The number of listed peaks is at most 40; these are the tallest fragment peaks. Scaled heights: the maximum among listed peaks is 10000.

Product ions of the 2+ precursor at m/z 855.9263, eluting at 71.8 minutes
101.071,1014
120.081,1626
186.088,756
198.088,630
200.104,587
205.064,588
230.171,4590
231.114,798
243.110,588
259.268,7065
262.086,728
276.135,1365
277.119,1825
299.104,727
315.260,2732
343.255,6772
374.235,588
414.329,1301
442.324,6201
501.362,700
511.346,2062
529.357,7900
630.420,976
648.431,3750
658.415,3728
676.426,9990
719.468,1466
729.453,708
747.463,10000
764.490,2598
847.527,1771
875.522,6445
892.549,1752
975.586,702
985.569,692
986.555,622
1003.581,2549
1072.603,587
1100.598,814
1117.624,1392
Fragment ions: -
Best hit: no peptide assigned
Precursor neutral mass: 1709.838 Da

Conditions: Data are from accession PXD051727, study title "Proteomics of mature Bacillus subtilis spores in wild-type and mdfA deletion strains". The sample was taken from Bacillus subtilis PY79. Sample details: strain: PY79; material: mature spores; extract: high pH reversed-phase peptide fraction; fraction: 6. Proteins were cut into peptides with trypsin. Run on Orbitrap Fusion.